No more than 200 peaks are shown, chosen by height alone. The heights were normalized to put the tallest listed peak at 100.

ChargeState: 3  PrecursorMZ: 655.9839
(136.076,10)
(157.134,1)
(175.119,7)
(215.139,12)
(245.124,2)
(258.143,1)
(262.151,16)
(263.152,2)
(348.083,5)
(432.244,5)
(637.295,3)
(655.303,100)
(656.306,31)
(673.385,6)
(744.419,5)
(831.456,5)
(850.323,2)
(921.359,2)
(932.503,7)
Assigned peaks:
432.244 y(4)
673.385 y(6) +LQ
744.419 y(7) +A
831.456 y(8) +S
932.503 y(9) +T
850.323 b(8)
921.359 b(9) +A
258.143 y(2)-H2O
215.139 internal LT
136.076 immonium Y
Match: QADYGDEAALTSALQGVEK
Match confidence: 0.90
Alternatives: nothing close
PTMs: none | Precursor mass error: -1.4 ppm | Intensity explained: 25% | Protein: Quinone oxidoreductase 2 (qorB, P39315) | Protein positions: 50-68 | Organism: Escherichia coli | Precursor neutral mass: 1964.930 Da

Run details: Source organism: Escherichia coli. Sample details: run type: fraction series; material: cells; pool: peptides of all growth temperatures (37°C and 42°C); extract: high pH reversed-phase peptide fraction. Protease: trypsin. Instrument used: Q Exactive.